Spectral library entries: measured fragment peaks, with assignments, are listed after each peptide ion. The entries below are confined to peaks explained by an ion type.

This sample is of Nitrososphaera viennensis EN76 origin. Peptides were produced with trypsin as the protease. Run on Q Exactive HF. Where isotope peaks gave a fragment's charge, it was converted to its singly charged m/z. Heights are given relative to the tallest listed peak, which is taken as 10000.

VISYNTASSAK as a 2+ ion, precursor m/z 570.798
<peaks>
Masse 928.437 Int. 10000 <y9>
Masse 185.165 Int. 8815 <a2>
Masse 86.097 Int. 6801 <imm(L/I)>
Masse 213.160 Int. 2547 <b2>
Masse 678.342 Int. 1635 <b6>
Masse 841.406 Int. 1329 <y8>
Masse 392.214 Int. 1206 <y4>
Masse 159.076 Int. 1084 <int AS>
Masse 564.299 Int. 952 <y6>
Masse 463.252 Int. 821 <b4>
Masse 910.425 Int. 765 <y9-H2O>
Masse 129.102 Int. 730 <y1-H2O>
Masse 147.113 Int. 701 <y1>
Masse 136.076 Int. 682 <imm(Y)>
Masse 300.193 Int. 509 <b3>
Masse 1041.526 Int. 506 <y10>
Masse 201.124 Int. 503 <y2-NH3>
Masse 305.182 Int. 488 <y3>
Masse 131.082 Int. 467 <int AS-CO>
Masse 84.081 Int. 447 <imm(K-NH3)>
Masse 246.109 Int. 406 <int ASS>
Masse 228.099 Int. 334 <int ASS-H2O>
Masse 282.182 Int. 309 <b3-H2O>
Masse 661.314 Int. 308 <b6-NH3>
Masse 130.086 Int. 297 <y1-NH3>
Masse 365.143 Int. 283 <int SYN>
Masse 198.086 Int. 211 <int NT-H2O>
Masse 175.072 Int. 202 <int SS>
Masse 157.061 Int. 191 <int SS-H2O>
Masse 287.136 Int. 190 <int NTA>
Masse 147.077 Int. 175 <int SS-CO>
Masse 216.098 Int. 152 <int NT>
Masse 374.203 Int. 141 <y4-H2O>
Masse 218.151 Int. 114 <y2>
</peaks>
ID confidence: 99%

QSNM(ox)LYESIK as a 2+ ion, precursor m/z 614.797
<peaks>
Masse 86.097 Int. 10000 <imm(L/I)>
Masse 639.334 Int. 8777 <y5>
Masse 147.113 Int. 8710 <y1>
Masse 460.149 Int. 7899 <b4-NH3>
Masse 752.418 Int. 5821 <y6>
Masse 129.102 Int. 5484 <y1-H2O>
Masse 347.229 Int. 5394 <y3>
Masse 476.271 Int. 5011 <y4>
Masse 313.114 Int. 4332 <b3-NH3>
Masse 130.086 Int. 4317 <y1-NH3>
Masse 101.071 Int. 3181 <a1>
Masse 260.197 Int. 2168 <y2>
Masse 949.498 Int. 1956 <y8-CH4SO>
Masse 573.232 Int. 1906 <b5-NH3>
Masse 835.456 Int. 1815 <y7-CH4SO>
Masse 899.449 Int. 1530 <y7>
Masse 198.087 Int. 1515 <b2-H2O>
Masse 1013.492 Int. 1447 <y8>
Masse 216.098 Int. 1423 <b2>
Masse 188.103 Int. 1410 <a2>
Masse 864.354 Int. 1408 <b7-H2O>
Masse 199.071 Int. 1407 <b2-NH3>
Masse 458.260 Int. 1264 <y4-H2O>
Masse 1100.525 Int. 1215 <y9>
Masse 1036.531 Int. 1094 <y9-CH4SO>
Masse 136.076 Int. 1092 <imm(Y)>
Masse 572.250 Int. 1030 <b5-H2O>
Masse 380.145 Int. 948 <int YES>
Masse 293.114 Int. 916 <int YE>
Masse 951.392 Int. 913 <b8-H2O>
Masse 87.056 Int. 878 <imm(N)>
Masse 102.055 Int. 804 <imm(E)>
Masse 735.311 Int. 763 <b6-H2O>
Masse 362.134 Int. 708 <int YES-H2O>
Masse 262.085 Int. 615 <int NM(ox)>
Masse 459.163 Int. 502 <b4-H2O>
Masse 173.128 Int. 487 <int SI-CO>
Masse 312.130 Int. 459 <b3-H2O>
Masse 736.302 Int. 433 <b6-NH3>
Masse 242.185 Int. 429 <y2-H2O>
Masse 217.082 Int. 427 <int ES>
Masse 201.123 Int. 405 <int SI>
Masse 1064.466 Int. 386 <b9-H2O>
</peaks>
ID confidence: 99%

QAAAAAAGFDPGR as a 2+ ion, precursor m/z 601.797
<peaks>
Masse 329.193 Int. 10000 <y3>
Masse 325.150 Int. 2372 <b4-NH3>
Masse 719.345 Int. 2318 <y7>
Masse 861.421 Int. 2227 <y9>
Masse 648.309 Int. 2173 <y6>
Masse 1003.494 Int. 1956 <y11>
Masse 790.384 Int. 1876 <y8>
Masse 396.187 Int. 1802 <b5-NH3>
Masse 932.457 Int. 1584 <y10>
Masse 200.103 Int. 1355 <b2>
Masse 271.139 Int. 1238 <b3>
Masse 175.119 Int. 1119 <y1>
Masse 856.395 Int. 927 <b10-H2O>
Masse 254.113 Int. 911 <b3-NH3>
Masse 172.108 Int. 895 <a2>
Masse 182.092 Int. 894 <b2-H2O>
Masse 324.166 Int. 667 <b4-H2O>
Masse 270.109 Int. 655 <int DPG>
Masse 467.225 Int. 562 <b6-NH3>
Masse 214.119 Int. 522 <int AAA>
Masse 342.177 Int. 520 <b4>
Masse 101.071 Int. 480 <a1>
Masse 466.239 Int. 467 <b6-H2O>
Masse 395.204 Int. 464 <b5-H2O>
Masse 112.087 Int. 338 <imm(R-NH3)>
Masse 413.213 Int. 285 <b5>
Masse 120.081 Int. 217 <imm(F)>
</peaks>
ID confidence: 99%

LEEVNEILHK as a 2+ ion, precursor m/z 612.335
<peaks>
Masse 215.139 Int. 10000 <a2>
Masse 86.097 Int. 8975 <imm(L/I)>
Masse 243.134 Int. 7827 <b2>
Masse 981.535 Int. 7817 <y8>
Masse 753.424 Int. 6094 <y6>
Masse 1110.576 Int. 4089 <y9>
Masse 852.492 Int. 3613 <y7>
Masse 372.176 Int. 3413 <b3>
Masse 284.171 Int. 3374 <y2>
Masse 963.523 Int. 2559 <y8-H2O>
Masse 397.255 Int. 2427 <y3>
Masse 1092.565 Int. 2184 <y9-H2O>
Masse 147.113 Int. 1859 <y1>
Masse 266.161 Int. 1528 <y2-H2O>
Masse 639.381 Int. 1331 <y5>
Masse 510.339 Int. 1326 <y4>
Masse 110.071 Int. 1113 <imm(H)>
Masse 102.055 Int. 1044 <imm(E)>
Masse 201.123 Int. 924 <int EV-CO>
Masse 259.092 Int. 918 <int EE>
Masse 129.102 Int. 829 <y1-H2O>
Masse 1223.659 Int. 793 <precursor>
Masse 130.086 Int. 690 <y1-NH3>
Masse 491.270 Int. 612 <y8++>
Masse 736.399 Int. 530 <y6-NH3>
Masse 377.216 Int. 478 <y6++>
Masse 343.159 Int. 462 <int EVN>
Masse 472.201 Int. 460 <int EEVN>
Masse 244.092 Int. 457 <int NE>
Masse 426.750 Int. 415 <y7++>
Masse 229.118 Int. 371 <int EV>
Masse 735.410 Int. 289 <y6-H2O>
Masse 714.330 Int. 257 <b6>
Masse 241.080 Int. 251 <int EE-H2O>
Masse 87.056 Int. 205 <imm(N)>
</peaks>
ID confidence: 99%

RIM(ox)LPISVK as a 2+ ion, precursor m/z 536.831
<peaks>
Masse 1072.653 Int. 10000 <precursor>
Masse 86.097 Int. 6068 <imm(L/I)>
Masse 147.112 Int. 3267 <y1>
Masse 129.102 Int. 2526 <y1-H2O>
Masse 827.479 Int. 2389 <b7>
Masse 809.466 Int. 1859 <b7-H2O>
Masse 130.086 Int. 1576 <y1-NH3>
Masse 530.311 Int. 1511 <b4>
Masse 898.549 Int. 1368 <y8-H2O>
Masse 740.447 Int. 1367 <b6>
Masse 84.081 Int. 1282 <imm(K-NH3)>
Masse 333.212 Int. 1242 <y3>
Masse 246.181 Int. 1150 <y2>
Masse 712.452 Int. 1071 <a6>
Masse 763.479 Int. 949 <b7-CH4SO>
Masse 926.546 Int. 922 <b8>
Masse 627.362 Int. 887 <b5>
Masse 862.547 Int. 773 <b8-CH4SO>
Masse 215.138 Int. 638 <y4-NH3++>
Masse 676.448 Int. 607 <b6-CH4SO>
Masse 242.197 Int. 339 <a2>
Masse 466.311 Int. 264 <b4-CH4SO>
Masse 502.314 Int. 255 <a4>
Masse 543.347 Int. 254 <y5>
Masse 414.243 Int. 247 <b7++>
Masse 527.826 Int. 246 <precursor-H2O++>
Masse 417.227 Int. 225 <b3>
Masse 799.483 Int. 193 <a7>
</peaks>
ID confidence: 99%